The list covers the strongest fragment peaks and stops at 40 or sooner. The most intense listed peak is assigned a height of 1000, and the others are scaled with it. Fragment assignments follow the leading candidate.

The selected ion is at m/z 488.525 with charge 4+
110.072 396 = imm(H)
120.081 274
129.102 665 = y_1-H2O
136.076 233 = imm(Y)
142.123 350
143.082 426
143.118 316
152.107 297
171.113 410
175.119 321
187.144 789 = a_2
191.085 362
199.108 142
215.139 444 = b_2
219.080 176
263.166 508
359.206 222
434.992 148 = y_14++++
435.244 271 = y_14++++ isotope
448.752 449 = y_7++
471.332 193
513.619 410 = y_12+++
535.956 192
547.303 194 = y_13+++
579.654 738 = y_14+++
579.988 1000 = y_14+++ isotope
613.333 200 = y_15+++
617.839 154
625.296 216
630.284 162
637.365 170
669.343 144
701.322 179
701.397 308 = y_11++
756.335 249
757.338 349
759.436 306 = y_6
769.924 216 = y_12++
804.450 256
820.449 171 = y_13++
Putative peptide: LTPTHYLTKHDVERLK
Match confidence: 90%
Could also be: none in contention
Molecular formula: C88H143N25O25
Theoretical neutral mass: 1950.0687 Da
Share of listed intensity explained: 53%
Backbone bonds with an ion: 7 of 15
From protein: Dolichyl-diphosphooligosaccharide--protein glycosyltransferase subunit 2 (RPN2, P04844)
Protein positions: 23-38
Measured neutral mass: 1950.071 Da

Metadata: Species of origin: Homo sapiens. Recorded for this sample: strain: K562; material: nuclear fraction; extract: total protein; method: nanoLC-MS/MS Q Exactive Plus, data-dependent; fraction: unfractionated. Fragmentation was done with HCD.